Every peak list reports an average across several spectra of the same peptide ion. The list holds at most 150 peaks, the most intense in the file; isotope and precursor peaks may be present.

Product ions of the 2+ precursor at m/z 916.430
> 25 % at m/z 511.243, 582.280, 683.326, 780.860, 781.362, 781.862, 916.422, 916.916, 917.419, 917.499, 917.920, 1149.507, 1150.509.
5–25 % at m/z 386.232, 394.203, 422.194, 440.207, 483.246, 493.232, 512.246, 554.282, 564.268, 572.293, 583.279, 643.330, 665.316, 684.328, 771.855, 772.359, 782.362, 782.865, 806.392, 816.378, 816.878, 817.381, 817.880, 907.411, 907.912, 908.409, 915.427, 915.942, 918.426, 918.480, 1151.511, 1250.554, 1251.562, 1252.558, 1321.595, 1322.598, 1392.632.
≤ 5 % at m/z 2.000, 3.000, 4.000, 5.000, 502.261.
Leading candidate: EAAPAAATPDMYAADPAAK
Conf.: 99%
Modifications: none
Elemental formula: C79H122N20O28S
Theoretical neutral mass: 1830.8458 Da
Share of listed intensity explained: 88%
Residues whose order the peaks leave open: E1-A2, P4-A5, P9-M11, A14-D15, P16-K19
Peak identities: 780.860 y16++, 781.362 y16++ iso1, 916.916 parent++ iso1, 916.422 parent++, 917.419 parent++ iso2, 781.862 y16++ iso2, 1149.507 y11, 683.326 b8, 917.920 parent++ iso3, 582.280 b7, 511.243 b6, 1150.509 y11 iso1, 816.378 y17++, 816.878 y17++ iso1, 907.411 parent-H2O++, 1250.554 y12, 782.362 y16++ iso3, 386.232 y4, 665.316 b8-H2O, 684.328 b8 iso1, 907.912 parent-H2O++ iso1, 1251.562 y12 iso1, 1321.595 y13, 440.207 b5, 1151.511 y11 iso2, 493.232 b6-H2O, 771.855 y16-H2O++, 512.246 b6 iso1, 817.381 y17++ iso2, 583.279 b7 iso1, 422.194 b5-H2O, 483.246 y5-H2O, 1322.598 y13 iso1, 908.409 parent-H2O++ iso2, 772.359 y16-H2O++ iso1, 643.330 y7, 806.392 y8, 554.282 y6-H2O, 572.293 y6, 1252.558 y12 iso2, 564.268 b7-H2O, 817.880 y17++ iso3, 1392.632 y14

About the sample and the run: The biological material was derived from Zea mays. Tandem mass spectra were obtained by CID.